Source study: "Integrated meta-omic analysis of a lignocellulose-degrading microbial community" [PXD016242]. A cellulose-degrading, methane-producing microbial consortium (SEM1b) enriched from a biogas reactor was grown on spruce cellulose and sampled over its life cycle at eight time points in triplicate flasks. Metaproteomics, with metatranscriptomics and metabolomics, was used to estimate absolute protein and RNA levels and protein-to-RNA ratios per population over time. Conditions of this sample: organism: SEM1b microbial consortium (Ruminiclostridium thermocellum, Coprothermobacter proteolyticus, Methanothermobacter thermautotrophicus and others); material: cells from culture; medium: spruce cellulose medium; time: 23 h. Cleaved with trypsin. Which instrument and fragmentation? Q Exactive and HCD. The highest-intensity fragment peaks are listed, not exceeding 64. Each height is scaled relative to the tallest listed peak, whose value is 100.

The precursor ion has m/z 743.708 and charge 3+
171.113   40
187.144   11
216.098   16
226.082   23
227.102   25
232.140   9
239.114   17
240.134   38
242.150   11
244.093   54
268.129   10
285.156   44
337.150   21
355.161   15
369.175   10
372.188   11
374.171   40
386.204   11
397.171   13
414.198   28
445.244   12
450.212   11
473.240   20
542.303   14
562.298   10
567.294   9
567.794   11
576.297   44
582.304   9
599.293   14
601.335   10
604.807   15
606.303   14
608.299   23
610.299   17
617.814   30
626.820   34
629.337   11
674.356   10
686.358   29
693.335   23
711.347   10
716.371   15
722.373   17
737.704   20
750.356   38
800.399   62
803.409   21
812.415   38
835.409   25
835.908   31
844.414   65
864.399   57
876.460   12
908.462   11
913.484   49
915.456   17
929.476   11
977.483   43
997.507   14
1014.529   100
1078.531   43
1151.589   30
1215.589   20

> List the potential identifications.
1) GLNEKPEFVHTLNGSGVAM[Oxidation]GR (0.99)

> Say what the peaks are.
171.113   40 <b2>
187.144   11 <?>
216.098   16 <NE-CO internal>
226.082   23 <NE-H2O internal>
227.102   25 <PE internal>
232.140   9 <y2>
239.114   17 <HT internal>
240.134   38 <?>
242.150   11 <?>
244.093   54 <NE internal>
268.129   10 <b3-NH3>
285.156   44 <b3>
337.150   21 <?>
355.161   15 <?>
369.175   10 <?>
372.188   11 <NEK internal>
374.171   40 <PEF internal>
386.204   11 <a4>
397.171   13 <b4-NH3>
414.198   28 <b4>
445.244   12 <?>
450.212   11 <y4>
473.240   20 <PEFV internal>
542.303   14 <y6-CH4SO>
562.298   10 <?>
567.294   9 <b10-H2O^2>
567.794   11 <b10-H2O^2+i>
576.297   44 <b10^2>
582.304   9 <?>
599.293   14 <y12-H2O^2>
601.335   10 <?>
604.807   15 <?>
606.303   14 <y6>
608.299   23 <y12^2>
610.299   17 <PEFVH internal>
617.814   30 <b11-H2O^2>
626.820   34 <b11^2>
629.337   11 <y7-CH4SO>
674.356   10 <b12-H2O^2>
686.358   29 <y8-CH4SO>
693.335   23 <y7>
711.347   10 <PEFVHT internal>
716.371   15 <?>
722.373   17 <p-CH4SO^3>
737.704   20 <p-H2O^3>
750.356   38 <y8>
800.399   62 <y9-CH4SO>
803.409   21 <b15-H2O^2>
812.415   38 <b15^2>
835.409   25 <y16-H2O^2>
835.908   31 <y16-NH3^2>
844.414   65 <y16^2>
864.399   57 <y9>
876.460   12 <y17-CH4SO^2>
908.462   11 <y17^2>
913.484   49 <y10-CH4SO>
915.456   17 <b8>
929.476   11 <?>
977.483   43 <y10>
997.507   14 <b9-NH3>
1014.529   100 <b9>
1078.531   43 <y11>
1151.589   30 <b10>
1215.589   20 <y12>

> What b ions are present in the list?
b2, b3, b4, b8, b9, b10, b11 and b15.

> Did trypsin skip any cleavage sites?
No missed cleavages.

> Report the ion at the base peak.
m/z 1014.529, ion b9, the first 9 residues (GLNEKPEFV), charge 1+.

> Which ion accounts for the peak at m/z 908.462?
m/z 908.462 is labelled y17^2, which refers to the last 17 residues (KPEFVHTLNGSGVAMGR), charge 2+.